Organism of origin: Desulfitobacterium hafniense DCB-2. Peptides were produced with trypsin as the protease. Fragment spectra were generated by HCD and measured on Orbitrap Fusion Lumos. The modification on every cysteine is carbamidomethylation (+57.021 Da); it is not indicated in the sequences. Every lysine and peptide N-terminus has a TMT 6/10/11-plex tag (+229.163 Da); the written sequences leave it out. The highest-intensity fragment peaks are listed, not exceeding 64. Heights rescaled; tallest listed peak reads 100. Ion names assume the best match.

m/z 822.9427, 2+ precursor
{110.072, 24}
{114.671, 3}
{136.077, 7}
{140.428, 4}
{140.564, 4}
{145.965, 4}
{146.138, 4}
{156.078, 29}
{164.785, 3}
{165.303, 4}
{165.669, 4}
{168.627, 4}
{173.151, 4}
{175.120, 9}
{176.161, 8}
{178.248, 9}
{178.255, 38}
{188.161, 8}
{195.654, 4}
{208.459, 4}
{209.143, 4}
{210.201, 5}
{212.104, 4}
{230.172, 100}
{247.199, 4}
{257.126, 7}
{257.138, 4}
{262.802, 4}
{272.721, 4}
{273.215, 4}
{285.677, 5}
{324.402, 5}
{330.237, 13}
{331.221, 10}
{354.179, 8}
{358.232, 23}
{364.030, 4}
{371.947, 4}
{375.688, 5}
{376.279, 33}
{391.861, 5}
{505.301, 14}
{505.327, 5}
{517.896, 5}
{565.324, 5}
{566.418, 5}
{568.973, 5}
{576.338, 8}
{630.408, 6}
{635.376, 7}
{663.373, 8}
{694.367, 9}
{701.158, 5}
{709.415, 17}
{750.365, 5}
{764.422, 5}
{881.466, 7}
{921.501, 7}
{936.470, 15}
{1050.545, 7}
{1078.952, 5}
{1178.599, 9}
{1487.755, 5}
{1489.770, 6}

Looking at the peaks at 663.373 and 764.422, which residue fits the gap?
Measured gap 101.049 versus residue mass 101.048: a match to threonine (T).

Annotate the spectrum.
* 230.172 = intact tag
* 330.237 = a1
* 358.232 = b1
* 376.279 = y1
* 505.301 = b2
* 576.338 = b3
* 635.376 = a4
* 663.373 = b4
* 709.415 = y4
* 764.422 = b5
* 881.466 = y6
* 936.470 = b7

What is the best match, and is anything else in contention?
QFASTGDAFDK (prob. 0.99)

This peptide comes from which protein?
Phage tape measure protein (Dhaf_4807, B8FZ50), residues 67 to 77.

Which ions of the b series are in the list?
b1, b2, b3, b4, b5 and b7.

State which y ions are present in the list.
y1, y4 and y6.